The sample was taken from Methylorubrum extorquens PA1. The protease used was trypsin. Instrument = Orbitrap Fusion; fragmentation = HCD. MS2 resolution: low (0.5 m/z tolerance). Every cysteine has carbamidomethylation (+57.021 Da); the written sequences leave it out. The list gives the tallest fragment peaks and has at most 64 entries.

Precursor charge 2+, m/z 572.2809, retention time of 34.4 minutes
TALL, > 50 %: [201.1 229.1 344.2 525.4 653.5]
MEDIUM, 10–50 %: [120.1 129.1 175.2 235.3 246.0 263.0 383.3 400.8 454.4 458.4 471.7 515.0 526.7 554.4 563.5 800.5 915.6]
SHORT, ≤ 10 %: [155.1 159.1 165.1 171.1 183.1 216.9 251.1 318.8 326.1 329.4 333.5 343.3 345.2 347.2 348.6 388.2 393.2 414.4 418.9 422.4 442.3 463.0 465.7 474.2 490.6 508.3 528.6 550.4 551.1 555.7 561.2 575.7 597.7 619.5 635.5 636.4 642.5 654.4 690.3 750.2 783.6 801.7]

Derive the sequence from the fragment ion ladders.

The precursor is at m/z 572.2809, its charge is 2+, and its neutral mass is 1142.547 Da.

y-ion series, C-terminus onward, starting at 19.018 (water plus a proton):
y1 175.2: +156.2 = R
y2 246.0: +70.8 = A
y3 383.3: +137.3 = H
y4 454.4: +71.1 = A
y5 525.4: +71.0 = A
y6 653.5: +128.1 = K/Q
y7 800.5: +147.0 = F
y8 915.6: +115.1 = D
MH+ exceeds the last y ion by 228.0, corresponding to perhaps D + L/I, or E + V, or M + P, or N + N (order unknown)

In the b series, reading runs from the N-terminus and begins at a proton (1.007):
b2 229.1: +228.1 = perhaps D + L/I, or E + V, or M + P, or N + N (order unknown)
b3 344.2: +115.1 = D
b5 619.5: +275.3 = perhaps C(+57.02) + D, or F + K/Q, or K/Q + M(+15.99) (order unknown)
b6 690.3: +70.8 = A

So far the sequence reads [228.1 Da]DF(K/Q)AAHAR, with masses in place of the unread parts.

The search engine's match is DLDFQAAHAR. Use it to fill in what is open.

DL accounts for the 228.1 gap (calc. 228.111).
Its calculated mass is 1142.547 Da, and the precursor gives 1142.547.

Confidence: 99%
Annotation:
120.1 → imm F
175.2 → y1
201.1 → a2
229.1 → b2
246.0 → y2
326.1 → b3-18
344.2 → b3
383.3 → y3
400.8 → y7^2
454.4 → y4
458.4 → y8^2
508.3 → y5-17
515.0 → y9^2
525.4 → y5
563.5 → precursor-18^2
619.5 → b5
636.4 → y6-17
653.5 → y6
654.4 → y6 M+1
690.3 → b6
800.5 → y7
915.6 → y8